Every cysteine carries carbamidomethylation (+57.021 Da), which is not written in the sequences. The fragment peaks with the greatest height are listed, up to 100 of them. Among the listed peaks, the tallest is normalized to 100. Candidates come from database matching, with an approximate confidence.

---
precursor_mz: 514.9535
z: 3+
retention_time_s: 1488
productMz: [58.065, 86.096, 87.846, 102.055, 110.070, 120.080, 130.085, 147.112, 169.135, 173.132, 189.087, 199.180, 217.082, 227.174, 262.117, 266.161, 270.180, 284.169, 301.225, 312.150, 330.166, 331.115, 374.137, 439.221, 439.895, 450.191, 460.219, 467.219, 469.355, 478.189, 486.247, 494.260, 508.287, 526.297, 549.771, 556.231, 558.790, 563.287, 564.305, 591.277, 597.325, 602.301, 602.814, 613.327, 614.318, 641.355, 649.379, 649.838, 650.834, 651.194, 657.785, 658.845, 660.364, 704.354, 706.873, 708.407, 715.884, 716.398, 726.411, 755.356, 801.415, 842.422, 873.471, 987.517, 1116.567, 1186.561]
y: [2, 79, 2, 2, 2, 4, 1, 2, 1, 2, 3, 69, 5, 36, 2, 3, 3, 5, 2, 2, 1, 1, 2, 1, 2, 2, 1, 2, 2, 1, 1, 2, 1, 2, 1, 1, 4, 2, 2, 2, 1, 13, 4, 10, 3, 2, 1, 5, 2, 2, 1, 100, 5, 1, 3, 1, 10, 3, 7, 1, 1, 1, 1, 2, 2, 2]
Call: LILSENFLSELHK - 0.99
Chemical formula: C71H115N17O21
Mass error: -4.3 ppm
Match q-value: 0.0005
Protein: LRRC37A/B like protein 1 C-terminal domain-containing protein (LOC100063851, A0A9L0T5T2)
Protein's organism: Equus caballus
Peak assignments:
imm(L/I) 86.096
imm(E) 102.055
imm(H) 110.070
imm(F) 120.080
y1-NH3 130.085
y1 147.112
internal SE-CO 189.087
a2 199.180
internal SE 217.082
b2 227.174
internal NF 262.117
y2-H2O 266.161
y2 284.169
internal LSE 330.166
internal SENF 478.189
y8++ 494.260
y4-H2O 508.287
y4 526.297
y9++ 558.790
y10++ 602.301
y5 613.327
y11-H2O++ 649.838
y11++ 658.845
y12-NH3++ 706.873
y6-H2O 708.407
y6 726.411
y7 873.471
y8 987.517
y9 1116.567
y10-NH3 1186.561

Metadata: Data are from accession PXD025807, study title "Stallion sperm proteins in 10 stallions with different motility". The sample was obtained from Equus caballus. Recorded for this sample: material: spermatozoa; method: reversed-phase UHPLC, positive ESI, Q-TOF, auto MS/MS, label-free. Enzyme: trypsin. Ions fragmented via CID.